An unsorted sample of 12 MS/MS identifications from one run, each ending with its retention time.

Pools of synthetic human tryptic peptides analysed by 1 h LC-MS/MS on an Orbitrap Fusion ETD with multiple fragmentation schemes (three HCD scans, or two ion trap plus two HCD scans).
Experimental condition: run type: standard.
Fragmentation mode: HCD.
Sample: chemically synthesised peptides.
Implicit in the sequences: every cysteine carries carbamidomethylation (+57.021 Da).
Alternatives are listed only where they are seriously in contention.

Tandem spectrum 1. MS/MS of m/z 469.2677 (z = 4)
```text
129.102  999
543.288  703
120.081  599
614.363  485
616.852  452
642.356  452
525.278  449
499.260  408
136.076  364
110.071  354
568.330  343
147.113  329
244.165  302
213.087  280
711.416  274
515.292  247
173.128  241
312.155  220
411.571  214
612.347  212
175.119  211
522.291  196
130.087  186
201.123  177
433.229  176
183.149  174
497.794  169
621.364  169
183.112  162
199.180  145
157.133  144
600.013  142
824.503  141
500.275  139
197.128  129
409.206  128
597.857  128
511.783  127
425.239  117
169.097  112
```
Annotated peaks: 147.11 y1; 499.26 y4; 612.35 y5; 711.42 y6; 824.50 y7; 568.33 y10^2; 616.85 y11^2; 411.57 y11^3; 543.29 b5; 642.36 b6; 129.10 y1-18; 130.09 y1-17; 120.08 b2-17^2; 525.28 b5-18; 515.29 a5; 614.36 a6; 173.13 TV-28 internal; 183.11 TV-18 internal; 197.13 VP internal; 201.12 TV internal; 213.09 PD internal; 312.16 PDV internal; 409.21 VPPD internal; 425.24 PDVL internal; 522.29 PPDVL internal; 621.36 PPDVLV internal; 110.07 imm H
Proposed sequence: RVEGTVPPDVLVIHQSK - 99%
Eluted at 32.6 min

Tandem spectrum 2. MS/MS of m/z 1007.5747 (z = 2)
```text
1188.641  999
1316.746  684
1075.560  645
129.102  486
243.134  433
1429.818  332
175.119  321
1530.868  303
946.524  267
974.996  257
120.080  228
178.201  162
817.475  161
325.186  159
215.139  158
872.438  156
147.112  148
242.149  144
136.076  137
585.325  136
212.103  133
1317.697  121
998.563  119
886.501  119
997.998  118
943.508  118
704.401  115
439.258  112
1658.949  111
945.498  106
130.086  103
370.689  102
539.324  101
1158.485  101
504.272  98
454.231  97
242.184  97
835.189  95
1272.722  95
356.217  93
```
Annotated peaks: 175.12 y1; 504.27 y4; 704.40 y6; 817.48 y7; 946.52 y8; 1075.56 y9; 1188.64 y10; 1316.75 y11; 1429.82 y12; 1530.87 y13; 1658.95 y14; 886.50 y15^2; 243.13 b2; 356.22 b3; 585.33 b5; 215.14 a2; 998.56 precursor-18^2; 242.15 LQ internal; 242.18 LK internal
Proposed sequence: LELQTLKLEELTVSELR - 99%
Eluted at 50.4 min

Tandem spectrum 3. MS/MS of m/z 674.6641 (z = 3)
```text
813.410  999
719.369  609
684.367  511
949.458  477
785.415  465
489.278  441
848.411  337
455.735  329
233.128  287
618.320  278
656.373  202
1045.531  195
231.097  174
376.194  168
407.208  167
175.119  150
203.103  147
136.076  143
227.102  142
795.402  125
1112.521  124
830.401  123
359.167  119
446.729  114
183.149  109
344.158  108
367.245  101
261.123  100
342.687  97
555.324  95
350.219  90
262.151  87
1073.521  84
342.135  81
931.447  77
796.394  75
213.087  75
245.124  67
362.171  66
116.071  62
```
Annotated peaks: 175.12 y1; 262.15 y2; 376.19 y3; 489.28 y4; 618.32 y5; 719.37 y6; 848.41 y7; 949.46 y8; 1112.52 y9; 367.25 b3; 555.32 b5; 684.37 b6; 342.69 b6^2; 813.41 b7; 407.21 b7^2; 455.74 b8^2; 1073.52 b9; 245.12 y2-17; 359.17 y3-17; 830.40 y7-18; 931.45 y8-18; 350.22 b3-17; 795.40 b7-18; 446.73 b8-18^2; 183.15 a2; 656.37 a6; 785.42 a7; 1045.53 a9; 203.10 TE-28 internal; 213.09 TE-18 internal; 227.10 EP internal; 231.10 TE internal; 233.13 PY-28 internal; 261.12 PY internal; 344.16 PYT-18 internal; 362.17 PYT internal; 136.08 imm Y
Proposed sequence: PLRTSEEPYTETELNSR - 99%
Eluted at 26.3 min

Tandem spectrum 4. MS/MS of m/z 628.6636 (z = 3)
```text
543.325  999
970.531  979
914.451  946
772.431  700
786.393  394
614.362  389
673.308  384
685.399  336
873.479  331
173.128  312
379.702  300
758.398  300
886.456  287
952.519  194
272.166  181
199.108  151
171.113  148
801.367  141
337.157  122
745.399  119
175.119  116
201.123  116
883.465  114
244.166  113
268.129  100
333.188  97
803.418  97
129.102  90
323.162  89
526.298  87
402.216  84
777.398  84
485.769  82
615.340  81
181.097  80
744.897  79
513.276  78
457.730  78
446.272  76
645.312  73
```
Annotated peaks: 175.12 y1; 333.19 y3; 446.27 y4; 543.33 y5; 272.17 y5^2; 614.36 y6; 685.40 y7; 772.43 y8; 873.48 y9; 970.53 y10; 485.77 y10^2; 513.28 b4; 673.31 b5; 337.16 b5^2; 786.39 b6; 914.45 b7; 457.73 b7^2; 526.30 y5-17; 952.52 y10-18; 645.31 a5; 758.40 a6; 886.46 a7; 171.11 PT-28 internal; 173.13 IS-28 internal; 181.10 PT-18 internal; 199.11 PT internal; 201.12 IS internal
Proposed sequence: LNRECLQPTSAAPISAR - 99%
Eluted at 26.9 min

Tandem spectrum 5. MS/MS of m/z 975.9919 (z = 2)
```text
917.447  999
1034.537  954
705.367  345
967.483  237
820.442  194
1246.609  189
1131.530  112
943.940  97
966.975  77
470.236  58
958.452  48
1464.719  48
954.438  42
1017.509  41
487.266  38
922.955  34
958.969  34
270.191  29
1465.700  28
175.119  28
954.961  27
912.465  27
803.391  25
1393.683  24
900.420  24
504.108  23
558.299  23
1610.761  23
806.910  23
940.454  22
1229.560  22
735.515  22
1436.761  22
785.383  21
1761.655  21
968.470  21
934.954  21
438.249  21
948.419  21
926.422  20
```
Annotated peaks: 175.12 y1; 487.27 y4; 558.30 y5; 705.37 y6; 917.45 y8; 1610.76 y14; 270.19 b2; 820.44 b7; 1034.54 b9; 1246.61 b11; 1393.68 b12; 1464.72 b13; 470.24 y4-17; 900.42 y8-17; 1017.51 b9-17; 967.48 precursor-17^2
Proposed sequence: LRAHQVDVDPDFAPQSR - 99%
Eluted at 27.2 min

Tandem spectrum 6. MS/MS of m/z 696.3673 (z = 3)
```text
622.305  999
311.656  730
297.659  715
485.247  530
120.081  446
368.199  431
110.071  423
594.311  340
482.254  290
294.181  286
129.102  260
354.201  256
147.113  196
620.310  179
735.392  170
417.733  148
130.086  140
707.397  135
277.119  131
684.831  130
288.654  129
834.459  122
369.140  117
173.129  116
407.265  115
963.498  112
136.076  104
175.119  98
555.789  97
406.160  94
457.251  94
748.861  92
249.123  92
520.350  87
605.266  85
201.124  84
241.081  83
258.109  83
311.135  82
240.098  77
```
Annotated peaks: 147.11 y1; 294.18 y2; 407.27 y3; 520.35 y4; 485.25 b4; 622.31 b5; 311.66 b5^2; 735.39 b6; 368.20 b6^2; 834.46 b7; 417.73 b7^2; 963.50 b8; 482.25 b8^2; 555.79 b9^2; 620.31 b10^2; 684.83 b11^2; 748.86 b12^2; 129.10 y1-18; 130.09 y1-17; 457.25 a4; 594.31 a5; 707.40 a6; 240.10 EQ-18 internal; 249.12 EF-28 internal; 258.11 EQ internal; 277.12 EF internal; 406.16 EFE internal; 110.07 imm H; 120.08 imm F
Proposed sequence: ERAQHLVEFEEQALLFK - 99%
Eluted at 43.4 min

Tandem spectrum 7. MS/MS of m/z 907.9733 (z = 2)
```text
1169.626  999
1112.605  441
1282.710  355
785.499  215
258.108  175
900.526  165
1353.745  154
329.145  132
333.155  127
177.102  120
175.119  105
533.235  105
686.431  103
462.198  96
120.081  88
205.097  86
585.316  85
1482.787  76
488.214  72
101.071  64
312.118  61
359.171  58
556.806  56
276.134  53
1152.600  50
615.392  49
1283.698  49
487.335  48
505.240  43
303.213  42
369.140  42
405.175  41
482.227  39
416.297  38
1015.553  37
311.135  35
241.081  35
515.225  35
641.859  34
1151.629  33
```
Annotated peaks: 175.12 y1; 303.21 y2; 416.30 y3; 487.34 y4; 615.39 y5; 686.43 y6; 785.50 y7; 900.53 y8; 1015.55 y9; 1112.61 y10; 556.81 y10^2; 1169.63 y11; 585.32 y11^2; 1282.71 y12; 641.86 y12^2; 1353.75 y13; 1482.79 y14; 205.10 b2; 333.16 b3; 462.20 b4; 533.24 b5; 1152.60 y11-17; 515.23 b5-18; 177.10 a2; 505.24 a5; 258.11 QE internal; 276.13 FQ internal; 311.14 QEA-18 internal; 329.15 QEA internal; 405.18 FQE internal; 101.07 imm Q; 120.08 imm F
Proposed sequence: GFQEALGPDDVAQALKR - 99%
Eluted at 39.9 min

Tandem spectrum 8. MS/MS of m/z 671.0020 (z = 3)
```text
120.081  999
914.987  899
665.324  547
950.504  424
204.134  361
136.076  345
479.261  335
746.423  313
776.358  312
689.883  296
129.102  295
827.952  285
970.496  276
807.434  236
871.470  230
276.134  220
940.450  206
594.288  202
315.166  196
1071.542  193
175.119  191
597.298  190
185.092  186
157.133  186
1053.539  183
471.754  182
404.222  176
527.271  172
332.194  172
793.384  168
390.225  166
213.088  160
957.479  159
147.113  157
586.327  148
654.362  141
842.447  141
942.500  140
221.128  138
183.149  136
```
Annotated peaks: 147.11 y1; 204.13 y2; 332.19 y3; 479.26 y4; 594.29 y5; 665.32 y6; 793.38 y7; 940.45 y8; 842.45 y14^2; 957.48 y16^2; 213.09 b2; 597.30 b5; 807.43 b7; 404.22 b7^2; 970.50 b8; 1071.54 b9; 129.10 y1-18; 315.17 y3-17; 776.36 y7-17; 1053.54 b9-18; 527.27 b9-18^2; 185.09 a2; 942.50 a8; 276.13 FQ internal; 120.08 imm F; 136.08 imm Y
Proposed sequence: PDDLRPLYTFQADFQGK - 99%
Eluted at 44.7 min

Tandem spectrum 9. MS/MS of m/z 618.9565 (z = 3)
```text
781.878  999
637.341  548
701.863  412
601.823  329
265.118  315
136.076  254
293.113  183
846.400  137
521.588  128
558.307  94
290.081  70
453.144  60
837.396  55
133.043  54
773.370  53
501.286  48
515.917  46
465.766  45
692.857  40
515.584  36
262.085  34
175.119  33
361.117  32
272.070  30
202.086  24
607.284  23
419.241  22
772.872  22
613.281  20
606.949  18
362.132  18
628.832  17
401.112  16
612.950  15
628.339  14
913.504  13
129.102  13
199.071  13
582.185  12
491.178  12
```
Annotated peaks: 175.12 y1; 419.24 y3; 465.77 y9^2; 501.29 y10^2; 558.31 y11^2; 601.82 y12^2; 637.34 y13^2; 701.86 y14^2; 781.88 y15^2; 521.59 y15^3; 846.40 y16^2; 293.11 b2; 453.14 b3; 582.19 b4; 913.50 y9-17; 628.34 y13-18^2; 628.83 y13-17^2; 692.86 y14-18^2; 772.87 y15-18^2; 773.37 y15-17^2; 837.40 y16-18^2; 265.12 a2; 612.95 precursor-18^3; 613.28 precursor-17^3; 262.09 EC-28 internal; 272.07 EC-18 internal; 290.08 EC internal; 361.12 CEA internal; 133.04 imm C(cam); 136.08 imm Y
Proposed sequence: YECEASNAGGAARVPFR - 99%
Eluted at 26.6 min

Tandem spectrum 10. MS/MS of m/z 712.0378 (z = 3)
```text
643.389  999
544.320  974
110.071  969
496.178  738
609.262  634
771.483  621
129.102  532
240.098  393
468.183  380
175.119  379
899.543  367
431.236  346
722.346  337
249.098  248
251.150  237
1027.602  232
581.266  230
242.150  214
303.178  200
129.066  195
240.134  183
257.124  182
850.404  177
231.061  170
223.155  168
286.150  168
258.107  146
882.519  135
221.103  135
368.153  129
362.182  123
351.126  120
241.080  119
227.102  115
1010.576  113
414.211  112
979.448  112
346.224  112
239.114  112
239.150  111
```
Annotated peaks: 175.12 y1; 303.18 y2; 431.24 y3; 544.32 y4; 643.39 y5; 771.48 y6; 899.54 y7; 1027.60 y8; 231.06 b2; 496.18 b4; 609.26 b5; 722.35 b6; 850.40 b7; 979.45 b8; 286.15 y2-17; 414.21 y3-17; 882.52 y7-17; 1010.58 y8-17; 468.18 a4; 581.27 a5; 223.16 HL-28 internal; 240.10 QE-18 internal; 242.15 LQ internal; 251.15 HL internal; 257.12 QQ internal; 258.11 QE internal; 110.07 imm H
Proposed sequence: DDQHLLQEQQQKVLQQR - 99%
Eluted at 28.4 min

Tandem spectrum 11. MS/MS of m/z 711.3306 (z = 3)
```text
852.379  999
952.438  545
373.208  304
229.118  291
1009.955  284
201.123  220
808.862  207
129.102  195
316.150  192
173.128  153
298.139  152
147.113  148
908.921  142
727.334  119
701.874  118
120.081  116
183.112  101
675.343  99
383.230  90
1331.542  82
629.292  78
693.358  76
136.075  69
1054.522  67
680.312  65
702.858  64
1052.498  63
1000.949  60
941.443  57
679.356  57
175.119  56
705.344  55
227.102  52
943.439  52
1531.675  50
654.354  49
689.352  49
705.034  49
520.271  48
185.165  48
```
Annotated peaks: 147.11 y1; 373.21 y3; 520.27 y4; 680.31 y5; 727.33 y11^2; 808.86 y12^2; 852.38 y13^2; 908.92 y14^2; 952.44 y15^2; 1009.96 y16^2; 229.12 b2; 316.15 b3; 129.10 y1-18; 943.44 y15-18^2; 1000.95 y16-18^2; 298.14 b3-18; 201.12 a2; 227.10 PE internal; 120.08 imm F; 136.08 imm Y
Proposed sequence: LDSISYCQLTRDCFPEK - 99%
Eluted at 37.3 min

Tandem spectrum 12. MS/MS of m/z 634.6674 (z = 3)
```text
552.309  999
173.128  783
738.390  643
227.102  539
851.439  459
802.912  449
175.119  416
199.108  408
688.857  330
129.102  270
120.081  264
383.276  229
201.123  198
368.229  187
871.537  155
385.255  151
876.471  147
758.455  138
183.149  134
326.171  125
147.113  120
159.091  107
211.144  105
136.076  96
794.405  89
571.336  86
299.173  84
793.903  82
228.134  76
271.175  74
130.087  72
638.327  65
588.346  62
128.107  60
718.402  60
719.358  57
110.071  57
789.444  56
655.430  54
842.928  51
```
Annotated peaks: 175.12 y1; 385.26 y3; 571.34 y4; 718.40 y5; 789.44 y6; 876.47 y7; 552.31 y9^2; 638.33 y11^2; 688.86 y12^2; 738.39 y13^2; 802.91 y14^2; 851.44 y15^2; 201.12 b2; 271.18 y2-17; 368.23 y3-17; 793.90 y14-18^2; 794.41 y14-17^2; 842.93 y15-17^2; 173.13 a2; 183.15 PL-28 internal; 199.11 PE-28 internal; 211.14 PL internal; 227.10 PE internal; 326.17 VPE internal; 120.08 imm F; 159.09 imm W
Proposed sequence: TVPEVTGDARSAFWPLR - 99%
Eluted at 44.2 min